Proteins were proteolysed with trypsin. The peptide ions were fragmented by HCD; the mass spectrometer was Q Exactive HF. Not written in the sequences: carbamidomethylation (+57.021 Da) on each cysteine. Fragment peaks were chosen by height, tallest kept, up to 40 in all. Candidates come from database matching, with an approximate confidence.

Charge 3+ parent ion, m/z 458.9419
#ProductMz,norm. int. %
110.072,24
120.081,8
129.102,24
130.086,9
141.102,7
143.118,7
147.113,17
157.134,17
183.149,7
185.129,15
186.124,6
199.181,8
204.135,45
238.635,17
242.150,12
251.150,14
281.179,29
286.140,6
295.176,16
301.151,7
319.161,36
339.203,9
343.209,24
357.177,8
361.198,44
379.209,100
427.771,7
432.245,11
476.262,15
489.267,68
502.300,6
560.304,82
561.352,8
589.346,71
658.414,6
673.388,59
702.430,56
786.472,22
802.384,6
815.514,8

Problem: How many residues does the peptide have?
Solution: Its length is 13 residues.

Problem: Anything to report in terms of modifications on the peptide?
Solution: Modifications to report: none.

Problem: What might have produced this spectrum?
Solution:
1. HIQPLILAGLDGK (prob. 0.99)

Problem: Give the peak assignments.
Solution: 147.113 = y1; 204.135 = y2; 319.161 = y3; 432.245 = y4; 489.267 = y5; 560.304 = y6; 673.388 = y7; 786.472 = y8; 251.150 = b2; 379.209 = b3; 476.262 = b4; 238.635 = b4^2+; 589.346 = b5; 295.176 = b5^2+; 702.430 = b6; 815.514 = b7; 129.102 = y1-H2O; 130.086 = y1-NH3; 186.124 = y2-H2O; 301.151 = y3-H2O; 361.198 = b3-H2O; 343.209 = b6-NH3^2+; 561.352 = a5; 157.134 = internal LA-CO; 185.129 = internal LA; 242.150 = internal IQ; 286.140 = internal GLD; 339.203 = internal IQP; 357.177 = internal AGLD; 110.072 = immonium H

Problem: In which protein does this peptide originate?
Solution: NADH-quinone oxidoreductase subunit F (nuoF, Q0KCS5), residues 8 to 20.

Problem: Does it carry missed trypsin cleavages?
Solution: The peptide contains none.

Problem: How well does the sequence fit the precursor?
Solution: The error is +0.6 ppm, given a calculated m/z of 458.9416.